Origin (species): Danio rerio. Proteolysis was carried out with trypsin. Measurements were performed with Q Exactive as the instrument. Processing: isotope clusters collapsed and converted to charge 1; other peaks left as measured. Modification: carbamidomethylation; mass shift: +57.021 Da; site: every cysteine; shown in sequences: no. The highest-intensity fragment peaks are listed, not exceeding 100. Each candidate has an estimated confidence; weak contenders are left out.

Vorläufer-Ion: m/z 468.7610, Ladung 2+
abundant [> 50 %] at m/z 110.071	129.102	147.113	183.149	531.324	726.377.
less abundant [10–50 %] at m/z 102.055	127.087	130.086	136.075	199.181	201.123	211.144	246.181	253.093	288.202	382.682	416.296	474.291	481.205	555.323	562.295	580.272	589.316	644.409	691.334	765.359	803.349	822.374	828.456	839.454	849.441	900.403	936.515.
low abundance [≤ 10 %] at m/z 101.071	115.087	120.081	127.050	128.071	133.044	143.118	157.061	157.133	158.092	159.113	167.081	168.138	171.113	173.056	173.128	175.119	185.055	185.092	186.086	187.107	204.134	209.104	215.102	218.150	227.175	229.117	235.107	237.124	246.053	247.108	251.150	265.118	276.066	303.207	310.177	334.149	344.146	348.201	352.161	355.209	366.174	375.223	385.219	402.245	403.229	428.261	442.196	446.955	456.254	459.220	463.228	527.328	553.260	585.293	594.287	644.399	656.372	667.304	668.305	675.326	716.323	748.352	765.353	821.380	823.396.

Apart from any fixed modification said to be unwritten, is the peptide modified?
None.

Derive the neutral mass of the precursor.
935.507 Da = 2 × (m/z − 1.00728).

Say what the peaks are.
147.113 y1 +K, 246.181 y2 +V, 375.223 y3 +E, 474.291 y4 +V, 589.316 y5 +D, 726.377 y6 +H, 839.454 y7 +L, 211.144 b2 +PL, 348.201 b3 +H, 463.228 b4 +D, 562.295 b5 +V, 691.334 b6 +E, 129.102 y1-H2O, 130.086 y1-NH3, 183.149 a2, 936.515 precursor, 344.146 DVE internal, 352.161 HDV internal, 366.174 LHD internal, 481.205 HDVE internal, 102.055 E immonium, 110.071 H immonium

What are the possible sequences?
PLHDVEVK - 99%

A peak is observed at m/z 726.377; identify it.
m/z 726.377 is due to y6, that is, the last 6 residues (HDVEVK), charge 1+.

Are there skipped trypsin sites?
Missed cleavages: none.